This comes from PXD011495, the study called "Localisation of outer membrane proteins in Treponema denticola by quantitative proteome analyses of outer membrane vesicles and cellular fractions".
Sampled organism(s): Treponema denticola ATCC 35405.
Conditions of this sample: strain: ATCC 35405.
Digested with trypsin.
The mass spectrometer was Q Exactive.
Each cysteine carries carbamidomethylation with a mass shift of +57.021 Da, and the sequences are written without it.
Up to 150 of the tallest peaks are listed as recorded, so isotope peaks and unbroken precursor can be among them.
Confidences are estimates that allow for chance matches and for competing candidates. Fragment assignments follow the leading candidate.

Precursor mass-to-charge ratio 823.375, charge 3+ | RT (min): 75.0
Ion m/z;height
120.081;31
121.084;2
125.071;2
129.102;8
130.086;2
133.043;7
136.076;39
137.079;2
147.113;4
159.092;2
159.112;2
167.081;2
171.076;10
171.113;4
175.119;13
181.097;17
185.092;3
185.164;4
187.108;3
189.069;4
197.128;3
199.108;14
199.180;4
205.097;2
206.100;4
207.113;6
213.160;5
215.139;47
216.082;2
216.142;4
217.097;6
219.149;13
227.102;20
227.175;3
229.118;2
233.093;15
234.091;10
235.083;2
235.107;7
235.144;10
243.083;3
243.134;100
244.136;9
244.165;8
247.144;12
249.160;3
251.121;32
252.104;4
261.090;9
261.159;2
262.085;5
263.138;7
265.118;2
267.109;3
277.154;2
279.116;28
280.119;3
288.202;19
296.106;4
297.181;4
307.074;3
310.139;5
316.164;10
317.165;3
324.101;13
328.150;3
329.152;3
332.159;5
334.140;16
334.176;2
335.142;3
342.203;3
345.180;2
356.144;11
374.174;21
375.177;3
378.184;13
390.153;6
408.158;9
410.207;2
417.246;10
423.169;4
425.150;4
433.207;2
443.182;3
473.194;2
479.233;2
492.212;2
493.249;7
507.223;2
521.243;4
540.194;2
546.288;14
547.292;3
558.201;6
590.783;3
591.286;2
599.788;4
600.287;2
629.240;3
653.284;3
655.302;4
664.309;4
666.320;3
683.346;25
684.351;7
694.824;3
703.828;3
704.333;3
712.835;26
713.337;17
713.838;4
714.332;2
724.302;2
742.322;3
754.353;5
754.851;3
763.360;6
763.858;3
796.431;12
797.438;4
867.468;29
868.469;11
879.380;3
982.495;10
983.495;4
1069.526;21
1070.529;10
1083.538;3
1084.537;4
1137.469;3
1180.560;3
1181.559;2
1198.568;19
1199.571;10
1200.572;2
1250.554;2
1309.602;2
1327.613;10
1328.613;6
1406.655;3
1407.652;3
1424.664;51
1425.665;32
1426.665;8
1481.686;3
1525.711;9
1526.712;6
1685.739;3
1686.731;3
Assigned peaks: 120.08 is immonium F, 121.08 is immonium F iso1, 133.04 is immonium C(cam), 136.08 is immonium Y, 137.08 is immonium Y iso1, 171.11 is int TP-28, 175.12 is y1, 181.10 is int TP-18, 199.11 is int TP, 215.14 is a2, 216.14 is a2 iso1, 219.15 is int FV-28, 227.10 is int PE, 234.09 is int CT-28, 235.14 is int VY-28, 243.13 is b2, 244.14 is b2 iso1, 247.14 is int FV, 251.12 is int MF-28, 261.09 is int EM, 262.09 is int CT, 263.14 is int VY, 267.11 is int HE, 279.12 is int MF, 280.12 is int MF iso1, 288.20 is y2, 296.11 is int YC-28, 310.14 is int TPE-18, 324.10 is int YC, 328.15 is int TPE, 356.14 is int PEE, 374.17 is b3, 375.18 is b3 iso1, 378.18 is int MFV, 408.16 is int EMF, 410.21 is int FVY, 417.25 is y3, 423.17 is int VYC, 425.15 is int YCT, 493.25 is a4, 507.22 is int EMFV, 521.24 is b4, 546.29 is y4, 547.29 is y4 iso1, 558.20 is int PEESD, 590.78 is y10-18^2, 591.29 is y10-18^2 iso1, 599.79 is y10^2, 600.29 is y10^2 iso1, 629.24 is int PEESDA, 655.30 is y11-18^2, 664.31 is y11^2, 666.32 is y5-17, 683.35 is y5, 684.35 is y5 iso1, 703.83 is y12-18^2, 704.33 is y12-18^2 iso1, 712.84 is y12^2, 713.34 is y12^2 iso1, 713.84 is y12^2 iso2, 754.35 is y13-18^2, 754.85 is y13-18^2 iso1, 763.36 is y13^2, 763.86 is y13^2 iso1, 796.43 is y6, 797.44 is y6 iso1, 867.47 is y7, 868.47 is y7 iso1, 982.50 is y8, 983.50 is y8 iso1, 1069.53 is y9, 1070.53 is y9 iso1, 1180.56 is y10-18, 1181.56 is y10-18 iso1, 1198.57 is y10, 1199.57 is y10 iso1, 1200.57 is y10 iso2, 1309.60 is y11-18, 1327.61 is y11, 1328.61 is y11 iso1, 1406.66 is y12-18, 1407.65 is y12-18 iso1, 1424.66 is y12, 1425.67 is y12 iso1, 1426.67 is y12 iso2, 1525.71 is y13, 1526.71 is y13 iso1, 1685.74 is y14, 1686.73 is y14 iso1
Rank 1: LEMFVYCTPEESDALHEELR
Match confidence: 99%
Mods: only the fixed ones
Molecular formula: C107H162N26O37S2
Theoretical neutral mass: 2467.1036 Da
Bond coverage: 17 of 19
Neutral mass: 2467.103 Da